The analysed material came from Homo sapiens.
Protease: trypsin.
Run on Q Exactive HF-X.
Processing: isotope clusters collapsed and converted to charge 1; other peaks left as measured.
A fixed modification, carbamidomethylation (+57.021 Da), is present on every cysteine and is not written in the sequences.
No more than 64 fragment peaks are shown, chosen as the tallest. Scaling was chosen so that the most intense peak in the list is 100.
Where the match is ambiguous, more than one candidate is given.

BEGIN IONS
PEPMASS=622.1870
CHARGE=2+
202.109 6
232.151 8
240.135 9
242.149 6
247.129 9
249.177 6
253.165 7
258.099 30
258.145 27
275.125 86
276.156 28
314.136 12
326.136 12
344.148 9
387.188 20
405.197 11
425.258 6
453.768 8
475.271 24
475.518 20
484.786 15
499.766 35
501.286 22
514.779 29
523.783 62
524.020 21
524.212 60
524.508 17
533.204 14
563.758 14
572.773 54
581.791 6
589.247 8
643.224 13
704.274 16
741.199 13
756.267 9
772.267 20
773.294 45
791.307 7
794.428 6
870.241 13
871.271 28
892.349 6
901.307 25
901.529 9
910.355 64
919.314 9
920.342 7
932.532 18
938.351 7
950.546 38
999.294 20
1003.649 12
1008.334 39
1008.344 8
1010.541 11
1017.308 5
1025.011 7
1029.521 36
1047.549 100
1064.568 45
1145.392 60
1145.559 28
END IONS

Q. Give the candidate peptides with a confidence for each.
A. HHS[Phospho]DS[Phospho]DEEK (0.99)

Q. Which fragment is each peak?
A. {"b(2)": 275.125, "y(8)-H3PO4": 1008.334, "y(7)-H3PO4": 871.271, "y(2)": 276.156, "y(2)-H2O": 258.145, "y(3)-H2O": 387.188, "b(8)-H3PO4": 999.294, "y(6)-H3PO4": 704.274, "b(6)-H3PO4": 741.199, "b(7)-H3PO4": 870.241, "y(3)": 405.197, "a(2)": 247.129, "b(3)-H3PO4": 344.148, "y(5)-H3PO4": 589.247}